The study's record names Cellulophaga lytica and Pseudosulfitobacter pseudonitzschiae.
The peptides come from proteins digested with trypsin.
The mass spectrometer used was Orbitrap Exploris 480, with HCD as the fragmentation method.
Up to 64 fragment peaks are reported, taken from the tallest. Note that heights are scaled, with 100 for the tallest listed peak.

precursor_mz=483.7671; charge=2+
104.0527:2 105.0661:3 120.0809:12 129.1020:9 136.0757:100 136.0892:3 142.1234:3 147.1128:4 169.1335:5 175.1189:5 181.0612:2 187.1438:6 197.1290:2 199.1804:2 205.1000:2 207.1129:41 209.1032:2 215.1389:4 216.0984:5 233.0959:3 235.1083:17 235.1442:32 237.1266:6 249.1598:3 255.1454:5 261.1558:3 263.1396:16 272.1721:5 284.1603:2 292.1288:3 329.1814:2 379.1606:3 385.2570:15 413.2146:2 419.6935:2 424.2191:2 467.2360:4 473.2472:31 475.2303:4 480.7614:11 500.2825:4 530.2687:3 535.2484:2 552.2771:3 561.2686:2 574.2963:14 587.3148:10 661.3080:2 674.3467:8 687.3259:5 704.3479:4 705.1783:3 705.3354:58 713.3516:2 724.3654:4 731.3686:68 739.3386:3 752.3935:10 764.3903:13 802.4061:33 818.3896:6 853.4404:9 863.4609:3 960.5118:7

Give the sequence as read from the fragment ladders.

Precursor m/z = 483.7671, charge = 2+, neutral mass = 965.520 Da.

Start at 19.018 (water plus a proton) and follow the y series from the C-terminus:
y1 147.1128: +128.0950 = K
y2 261.1558: +114.0430 = N
y3 424.2191: +163.0633 = Y
y4 552.2771: +128.0580 = Q
y6 752.3935: +200.1164 = possibly L/I + S, or T + V
y7 853.4404: +101.0469 = T
Last y ion to whole peptide (MH+): 113.09 = L/I

These steps get as far as LT[200.1164]QYNK, leaving the gaps open. Leu and Ile weigh the same, so both are written L.

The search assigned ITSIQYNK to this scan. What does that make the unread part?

Gap 200.1164 -> SI (200.116)
Calculated mass 965.518 Da; observed 965.520 Da.

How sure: secure
Explained peaks: 147.11 [y1 +K], 261.16 [y2 +N], 424.22 [y3 +Y], 552.28 [y4 +Q], 752.39 [y6 +SI], 853.44 [y7 +T], 215.14 [b2 +IT], 129.10 [y1-18], 535.25 [y4-17], 197.13 [b2-18], 284.16 [b3-18], 802.41 [b7-18], 187.14 [a2], 329.18 [int(SIQ)], 136.08 [imm. Y]
Looks chimeric with: YAGSSDLPR/2 at m/z 483.24, with 175.12 [y1], 235.11 [b2], 272.17 [y2], 292.13 [b3], 379.16 [b4], 385.26 [y3], 500.28 [y4], 587.31 [y5], 674.35 [y6], 731.37 [y7]